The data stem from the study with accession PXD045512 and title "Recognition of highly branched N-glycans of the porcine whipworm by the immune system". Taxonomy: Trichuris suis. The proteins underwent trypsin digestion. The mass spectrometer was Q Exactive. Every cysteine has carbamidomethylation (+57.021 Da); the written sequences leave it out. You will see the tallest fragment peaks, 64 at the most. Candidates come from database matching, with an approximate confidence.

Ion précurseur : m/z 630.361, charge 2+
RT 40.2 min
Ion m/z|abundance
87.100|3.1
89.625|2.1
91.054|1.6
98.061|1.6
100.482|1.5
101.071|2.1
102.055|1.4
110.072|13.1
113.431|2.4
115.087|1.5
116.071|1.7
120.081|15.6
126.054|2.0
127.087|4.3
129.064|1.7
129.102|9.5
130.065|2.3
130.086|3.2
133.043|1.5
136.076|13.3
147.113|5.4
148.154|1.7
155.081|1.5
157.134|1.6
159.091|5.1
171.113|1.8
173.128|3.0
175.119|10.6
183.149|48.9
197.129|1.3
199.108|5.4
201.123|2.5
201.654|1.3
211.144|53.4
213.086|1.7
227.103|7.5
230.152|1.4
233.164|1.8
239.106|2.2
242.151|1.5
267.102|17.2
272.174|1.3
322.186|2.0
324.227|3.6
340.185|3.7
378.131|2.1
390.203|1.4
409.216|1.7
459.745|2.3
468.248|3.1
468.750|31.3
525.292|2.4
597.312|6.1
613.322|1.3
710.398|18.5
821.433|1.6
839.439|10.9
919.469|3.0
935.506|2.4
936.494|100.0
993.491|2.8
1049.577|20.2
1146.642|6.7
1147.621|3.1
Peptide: LPLPQ(+0.98)LQFFR
Match confidence: very high, 99%
Formula: C62H94N14O14 | Theoretical neutral mass: 1258.7074 Da | Backbone bonds with an ion: 7 of 9 | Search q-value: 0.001
Fragment matches:
- 936.494: y7
- 211.144: b2
- 183.149: a2
- 468.750: y7++
- 1049.577: y8
- 710.398: y5
- 120.081: Imm-F
- 839.439: y6
- 175.119: y1
- 227.103: int PQ(+0.98)
- 597.312: y4
- 199.108: int PQ(+0.98)-CO
- 340.185: int LPQ(+0.98)
- 324.227: b3
- 468.248: int PQ(+0.98)LQ
- 919.469: y7-NH3
- 525.292: y8++
- 101.071: Imm-Q
- 322.186: y2
- 242.151: int LQ